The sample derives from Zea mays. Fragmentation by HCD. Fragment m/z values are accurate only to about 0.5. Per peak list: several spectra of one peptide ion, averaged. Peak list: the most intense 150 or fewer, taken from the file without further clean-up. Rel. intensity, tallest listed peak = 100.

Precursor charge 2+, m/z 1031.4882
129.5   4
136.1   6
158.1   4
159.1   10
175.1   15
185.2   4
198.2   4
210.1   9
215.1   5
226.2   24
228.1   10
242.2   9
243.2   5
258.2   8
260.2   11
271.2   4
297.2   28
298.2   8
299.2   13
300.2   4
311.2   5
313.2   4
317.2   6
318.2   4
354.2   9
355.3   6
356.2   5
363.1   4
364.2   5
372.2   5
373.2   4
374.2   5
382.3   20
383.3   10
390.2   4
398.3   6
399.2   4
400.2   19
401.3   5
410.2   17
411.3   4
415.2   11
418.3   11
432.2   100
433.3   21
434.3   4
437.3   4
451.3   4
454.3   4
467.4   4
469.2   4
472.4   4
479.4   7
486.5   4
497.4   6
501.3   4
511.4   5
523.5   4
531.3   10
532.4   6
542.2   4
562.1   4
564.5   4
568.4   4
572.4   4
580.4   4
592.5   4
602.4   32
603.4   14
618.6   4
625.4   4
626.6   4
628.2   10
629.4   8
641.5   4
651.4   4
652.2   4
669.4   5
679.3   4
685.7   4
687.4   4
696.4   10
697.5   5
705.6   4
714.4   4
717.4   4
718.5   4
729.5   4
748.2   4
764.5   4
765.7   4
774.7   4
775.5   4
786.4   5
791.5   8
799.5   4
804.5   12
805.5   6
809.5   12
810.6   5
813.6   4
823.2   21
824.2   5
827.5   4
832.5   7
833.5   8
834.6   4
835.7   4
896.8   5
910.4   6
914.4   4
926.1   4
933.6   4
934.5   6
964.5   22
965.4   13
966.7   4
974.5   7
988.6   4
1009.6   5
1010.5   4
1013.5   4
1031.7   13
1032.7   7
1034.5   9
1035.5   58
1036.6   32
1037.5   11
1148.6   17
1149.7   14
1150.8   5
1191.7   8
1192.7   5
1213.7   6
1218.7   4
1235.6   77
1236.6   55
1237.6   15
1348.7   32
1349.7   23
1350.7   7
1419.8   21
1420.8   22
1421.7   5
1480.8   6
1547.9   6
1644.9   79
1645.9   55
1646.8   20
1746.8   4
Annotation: y1-NH3 158.1 | b2 159.1 | y1 175.1 | b3-H2O 228.1 | b4-H2O 299.2 | a5 390.2 | b5-H2O 400.2 | b5-H2O iso1 401.3 | y3-NH3 415.2 | b5 418.3 | y3 432.2 | y3 iso1 433.3 | y4 531.3 | y5 602.4 | y5 iso1 603.4 | b7-H2O 625.4 | b8-H2O 696.4 | b8 714.4 | y6 717.4 | y7-H2O 786.4 | a9 799.5 | y7 804.5 | y7 iso1 805.5 | b9-H2O 809.5 | y15^2+ 823.2 | b9 827.5 | b10 914.4 | y8 964.5 | y8 iso1 965.4 | b11-H2O 1009.6 | y9 1035.5 | y9 iso1 1036.6 | y10 1148.6 | y10 iso1 1149.7 | y11 1235.6 | y11 iso1 1236.6 | y12 1348.7 | y12 iso1 1349.7 | y13 1419.8 | y13 iso1 1420.8 | y14 1547.9 | y15 1644.9 | y15 iso1 1645.9
Putative peptide: GTSATPQAISIAC[Carbamidomethyl]SDAVPC[Carbamidomethyl]R
Confidence: 99%
PTMs: carbamidomethylation on C13 and carbamidomethylation on C19; Molecular formula: C83H140N26O31S2; Calculated mass: 2060.9619 Da; Intensity explained: 58%; Backbone bonds with an ion: 15 of 19; Residues the ladder does not order: G1-T2, S3-T5, P18-C19